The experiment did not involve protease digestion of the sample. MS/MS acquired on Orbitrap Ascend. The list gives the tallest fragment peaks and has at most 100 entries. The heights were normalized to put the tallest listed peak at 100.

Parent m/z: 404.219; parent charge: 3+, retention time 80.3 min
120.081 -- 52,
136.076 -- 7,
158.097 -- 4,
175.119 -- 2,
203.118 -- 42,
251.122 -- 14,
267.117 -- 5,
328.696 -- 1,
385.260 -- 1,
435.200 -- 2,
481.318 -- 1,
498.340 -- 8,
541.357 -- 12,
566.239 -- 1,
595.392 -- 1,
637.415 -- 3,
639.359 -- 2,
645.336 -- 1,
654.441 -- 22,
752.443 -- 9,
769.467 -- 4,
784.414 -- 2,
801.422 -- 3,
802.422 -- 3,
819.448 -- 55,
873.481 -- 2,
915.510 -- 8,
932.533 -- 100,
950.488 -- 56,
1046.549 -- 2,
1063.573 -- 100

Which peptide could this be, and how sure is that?
FMYDRPLRL, probability 99%

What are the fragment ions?
imm(F)	120.081
imm(Y)	136.076
a2	251.122
int. YDR	435.200
y4-17	481.318
y4	498.340
int. MYDR	566.239
y5-17	637.415
y5	654.441
y6-17	752.443
y6	769.467
y7-17	915.510
y7	932.533
y8-17	1046.549
y8	1063.573

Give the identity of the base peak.
The ion y7 gives the peak at m/z 932.533; it corresponds to the last 7 residues (YDRPLRL), charge 1+.

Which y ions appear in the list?
y4, y5, y6, y7 and y8.

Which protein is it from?
Collagen alpha-3(VI) chain (COL6A3, P12111), residues 2000 to 2008.

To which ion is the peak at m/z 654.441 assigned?
Ion y5 is the peak at m/z 654.441: the last 5 residues (RPLRL), charge 1+.